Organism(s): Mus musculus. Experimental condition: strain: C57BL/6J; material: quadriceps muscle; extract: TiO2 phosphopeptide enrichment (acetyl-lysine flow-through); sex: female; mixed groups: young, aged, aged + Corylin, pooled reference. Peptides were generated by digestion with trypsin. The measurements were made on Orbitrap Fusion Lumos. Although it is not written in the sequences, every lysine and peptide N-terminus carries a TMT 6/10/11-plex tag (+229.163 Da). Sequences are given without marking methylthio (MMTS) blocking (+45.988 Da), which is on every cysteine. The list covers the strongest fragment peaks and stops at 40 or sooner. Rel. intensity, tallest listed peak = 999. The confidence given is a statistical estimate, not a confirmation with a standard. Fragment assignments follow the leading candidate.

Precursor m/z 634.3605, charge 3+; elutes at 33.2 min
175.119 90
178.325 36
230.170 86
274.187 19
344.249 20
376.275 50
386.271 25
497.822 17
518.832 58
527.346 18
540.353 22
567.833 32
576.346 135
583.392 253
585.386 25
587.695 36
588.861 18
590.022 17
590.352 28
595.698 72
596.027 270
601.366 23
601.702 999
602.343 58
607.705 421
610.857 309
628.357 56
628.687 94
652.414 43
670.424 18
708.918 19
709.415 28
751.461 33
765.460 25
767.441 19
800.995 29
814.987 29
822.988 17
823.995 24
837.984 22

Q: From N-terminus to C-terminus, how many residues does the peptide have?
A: 14 residues.

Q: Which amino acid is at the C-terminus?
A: R = arginine.

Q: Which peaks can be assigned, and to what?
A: 175.119 [y(1) +R], 274.187 [y(2) +V], 583.392 [y(5) +PVI], 386.271 [b(1) +R], 518.832 [b(7)(2+)], 576.346 [b(8)(2+) +D], 652.414 [y(6)-H3PO4], 767.441 [y(7)-H3PO4], 709.415 [y(13)-H3PO4(2+)], 567.833 [b(8)-NH3(2+)], 610.857 [b(9)-H3PO4(2+)], 708.918 [b(11)-H3PO4(2+)], 765.460 [b(12)-H3PO4(2+)], 814.987 [b(13)-H3PO4(2+)], 601.702 [prec-H3PO4(3+)], 628.357 [prec-H2O(3+)], 628.687 [prec-NH3(3+)], 230.170 [tag ion]

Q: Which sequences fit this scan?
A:
* RVPAVQRDS(+79.97)PVIVR | near certain

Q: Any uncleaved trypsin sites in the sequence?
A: Missed sites: 2, after R1 and R7.

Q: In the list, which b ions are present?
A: b1, b7 and b8.

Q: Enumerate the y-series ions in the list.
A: y1, y2 and y5.

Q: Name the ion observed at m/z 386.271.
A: The annotation at m/z 386.271 is b(1), which stands for the first residue (R), charge 1+.